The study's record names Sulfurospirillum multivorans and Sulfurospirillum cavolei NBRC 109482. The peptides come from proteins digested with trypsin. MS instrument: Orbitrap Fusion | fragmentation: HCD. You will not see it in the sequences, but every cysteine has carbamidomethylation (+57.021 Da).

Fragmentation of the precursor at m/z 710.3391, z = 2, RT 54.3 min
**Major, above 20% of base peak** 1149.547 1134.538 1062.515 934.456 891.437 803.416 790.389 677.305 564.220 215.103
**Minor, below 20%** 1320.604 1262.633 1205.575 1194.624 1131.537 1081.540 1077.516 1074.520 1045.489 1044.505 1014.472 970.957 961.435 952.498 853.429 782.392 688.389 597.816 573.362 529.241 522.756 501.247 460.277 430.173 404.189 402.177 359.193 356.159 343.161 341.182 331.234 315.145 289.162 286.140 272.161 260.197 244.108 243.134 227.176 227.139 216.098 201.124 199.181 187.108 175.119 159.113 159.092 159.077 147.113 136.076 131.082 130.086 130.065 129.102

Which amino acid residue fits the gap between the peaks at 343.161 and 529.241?
The residue matching the gap of 186.080 is tryptophan (W), residue mass 186.079.

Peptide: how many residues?
12 residues.

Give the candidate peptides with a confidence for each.
VDAGWTIICNDR
Confidence: 99%

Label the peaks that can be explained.
- y7, 891.437
- y5, 677.305
- y6, 790.389
- y4, 564.220
- b2, 215.103
- y9, 1134.538
- imm W, 159.092
- y8, 1077.516
- y1, 175.119
- a2, 187.108
- a5, 501.247
- y10, 1205.575
- internal-DAGW, 430.173
- y3, 404.189
- b4, 343.161
- b5, 529.241
- b3, 286.140
- y11, 1320.604
- internal-AGW, 315.145
Probably mixed in: SAISQMDDIEALK (2+, m/z 710.85): y1 147.113, b2 159.077, y2 260.197, b3 272.161, y3 331.234, b4 359.193, y4 460.277, y5 573.362, y6 688.389, y7 803.416, y8 934.456, b9 961.435, y9 1062.515, y10 1149.547, y11 1262.633